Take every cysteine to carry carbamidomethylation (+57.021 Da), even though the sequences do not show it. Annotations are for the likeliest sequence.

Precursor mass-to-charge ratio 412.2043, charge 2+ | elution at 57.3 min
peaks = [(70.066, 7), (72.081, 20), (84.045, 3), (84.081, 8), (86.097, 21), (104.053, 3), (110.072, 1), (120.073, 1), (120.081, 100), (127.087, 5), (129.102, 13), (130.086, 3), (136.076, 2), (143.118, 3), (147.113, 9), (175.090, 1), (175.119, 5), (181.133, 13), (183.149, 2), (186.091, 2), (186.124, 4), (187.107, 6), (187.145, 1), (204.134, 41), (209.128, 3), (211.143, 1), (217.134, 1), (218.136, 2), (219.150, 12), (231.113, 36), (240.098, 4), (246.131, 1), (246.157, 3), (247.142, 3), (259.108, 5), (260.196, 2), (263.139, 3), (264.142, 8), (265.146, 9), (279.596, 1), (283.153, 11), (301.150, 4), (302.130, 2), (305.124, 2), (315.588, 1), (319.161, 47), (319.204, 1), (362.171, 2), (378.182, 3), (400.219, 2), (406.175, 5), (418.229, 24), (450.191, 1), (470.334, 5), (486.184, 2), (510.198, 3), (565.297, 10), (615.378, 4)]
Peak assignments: imm. V at 72.081, a1 at 84.045, imm. K-NH3 at 84.081, imm. F at 120.081, y1-H2O at 129.102, y1-NH3 at 130.086, y1 at 147.113, y2-H2O at 186.124, y2-NH3 at 187.107, y2 at 204.134, int FV-CO at 219.150, a2 at 231.113, int FV at 247.142, b2 at 259.108, y5^2+ at 283.153, y3-H2O at 301.150, y3 at 319.161, int FVD at 362.171, a3 at 378.182, y4-H2O at 400.219, b3 at 406.175, y4 at 418.229, y5 at 565.297
Suggested sequence: (pyro)-QFFVDGK (0.99)
Mods: cyclisation to pyroglutamate on the N-terminus
Theoretical neutral mass: 822.3912 Da
Precursor mass error: +3.4 ppm
Matched intensity: 74%
Bond coverage: 5 of 6
From protein: Uncharacterized protein (PSYICH_LOCUS938, A0A9P0CA98)
Position in protein: 519-525
Measured neutral mass: 822.394 Da
Residues the ladder does not order: Q1-F2

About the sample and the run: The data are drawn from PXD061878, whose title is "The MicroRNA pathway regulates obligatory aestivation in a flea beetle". Species sampled: Psylliodes chrysocephalus. Conditions of this sample: material: whole body, adult females (pool of 4). Digested with trypsin. Instrument: Q Exactive (fragmentation by HCD).